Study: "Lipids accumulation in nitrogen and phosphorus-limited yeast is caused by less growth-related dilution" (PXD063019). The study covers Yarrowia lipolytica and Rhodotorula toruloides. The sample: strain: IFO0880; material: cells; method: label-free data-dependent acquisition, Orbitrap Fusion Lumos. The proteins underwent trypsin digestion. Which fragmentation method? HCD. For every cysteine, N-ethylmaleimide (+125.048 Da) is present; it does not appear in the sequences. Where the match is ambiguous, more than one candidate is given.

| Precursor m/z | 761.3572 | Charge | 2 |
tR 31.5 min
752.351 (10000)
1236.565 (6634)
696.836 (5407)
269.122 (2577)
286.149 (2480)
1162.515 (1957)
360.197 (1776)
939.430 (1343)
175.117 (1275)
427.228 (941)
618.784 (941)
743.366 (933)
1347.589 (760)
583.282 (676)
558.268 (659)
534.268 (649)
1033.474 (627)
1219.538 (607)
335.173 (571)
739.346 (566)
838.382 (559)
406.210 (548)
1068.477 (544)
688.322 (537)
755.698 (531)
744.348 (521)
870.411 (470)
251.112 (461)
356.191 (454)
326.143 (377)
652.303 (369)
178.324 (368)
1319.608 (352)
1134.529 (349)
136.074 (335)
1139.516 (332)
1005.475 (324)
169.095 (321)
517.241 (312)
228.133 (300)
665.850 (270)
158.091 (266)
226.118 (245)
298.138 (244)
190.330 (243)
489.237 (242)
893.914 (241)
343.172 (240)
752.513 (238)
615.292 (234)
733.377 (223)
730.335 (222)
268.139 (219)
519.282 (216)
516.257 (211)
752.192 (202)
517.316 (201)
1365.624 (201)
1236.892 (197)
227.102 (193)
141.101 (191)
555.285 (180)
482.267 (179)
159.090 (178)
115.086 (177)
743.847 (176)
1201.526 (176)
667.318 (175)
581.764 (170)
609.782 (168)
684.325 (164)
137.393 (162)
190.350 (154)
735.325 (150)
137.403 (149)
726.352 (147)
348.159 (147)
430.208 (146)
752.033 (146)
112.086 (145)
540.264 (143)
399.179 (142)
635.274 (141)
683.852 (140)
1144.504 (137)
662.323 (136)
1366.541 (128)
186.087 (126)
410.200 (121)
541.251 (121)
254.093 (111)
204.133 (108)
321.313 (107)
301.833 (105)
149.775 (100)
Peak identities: 175.117 [y1+ +R], 360.197 [y3+ +GQ], 489.237 [y4+ +E], 652.303 [y5+ +Y], 838.382 [y6+ +W], 939.430 [y7+ +T], 1068.477 [y8+ +E], 1139.516 [y9+ +A], 1236.565 [y10+ +P], 618.784 [y10++], 696.836 [y11++ +R], 286.149 [b2+ +ER], 583.282 [b5+ +PAE], 684.325 [b6+ +T], 870.411 [b7+ +W], 1033.474 [b8+ +Y], 517.241 [b8++], 1162.515 [b9+ +E], 581.764 [b9++], 1219.538 [b10+ +G], 1347.589 [b11+ +Q], 158.091 [y1-NH3+], 343.172 [y3-NH3+], 635.274 [y5-NH3+], 609.782 [y10-H2O++], 688.322 [y11-NH3++], 268.139 [b2-H2O+], 269.122 [b2-NH3+], 1144.504 [b9-H2O+], 1201.526 [b10-H2O+], 555.285 [a5+], 1005.475 [a8+], 1319.608 [a11+], 752.351 [precursor-H2O++], 141.101 [int. PA-CO], 169.095 [int. PA], 186.087 [int. GQ], 298.138 [int. PAE], 112.086 [R-NH3 immonium], 136.074 [Y immonium], 159.090 [W immonium]
Proposed peptides:
1. ERPAETWYEGQR (confidence 99%)
PTMs: none; Molecular formula: C66H96N20O22; Theoretical neutral mass: 1520.7008 Da; Mass error: -0.6 ppm; Share of listed intensity explained: 75%; Bonds covered: 11 of 11; Neutral mass: 1520.700 Da; Order not shown by the fragments: none